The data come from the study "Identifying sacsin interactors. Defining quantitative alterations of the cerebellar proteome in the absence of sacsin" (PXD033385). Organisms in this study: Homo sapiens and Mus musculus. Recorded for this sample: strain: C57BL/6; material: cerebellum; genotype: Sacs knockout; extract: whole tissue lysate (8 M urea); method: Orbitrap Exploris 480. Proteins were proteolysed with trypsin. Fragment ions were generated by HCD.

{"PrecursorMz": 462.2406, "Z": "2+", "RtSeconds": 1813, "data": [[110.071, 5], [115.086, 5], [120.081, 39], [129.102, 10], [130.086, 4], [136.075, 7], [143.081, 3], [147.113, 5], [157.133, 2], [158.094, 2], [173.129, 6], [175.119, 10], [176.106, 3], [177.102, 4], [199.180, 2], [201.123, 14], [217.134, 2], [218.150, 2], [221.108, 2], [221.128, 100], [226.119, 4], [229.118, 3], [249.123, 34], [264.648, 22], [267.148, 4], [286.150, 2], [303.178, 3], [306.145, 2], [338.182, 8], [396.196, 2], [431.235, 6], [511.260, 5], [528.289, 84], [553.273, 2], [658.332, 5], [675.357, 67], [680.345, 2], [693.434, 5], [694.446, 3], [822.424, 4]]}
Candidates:
1. TFFPQQR (confident, 99%)
Modifications: none
Formula: C43H62N12O11
Mass error: +0.6 ppm
Intensity explained: 80%
Cleavages seen: 6 of 6
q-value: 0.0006
Measured neutral mass: 922.467 Da
Fragment annotation:
175.119: y1
303.178: y2
431.235: y3
528.289: y4
264.648: y4++
675.357: y5
338.182: y5++
822.424: y6
249.123: b2
158.094: y1-NH3
286.150: y2-NH3
511.260: y4-NH3
658.332: y5-NH3
221.128: a2
226.119: int(PQ)
120.081: immonium F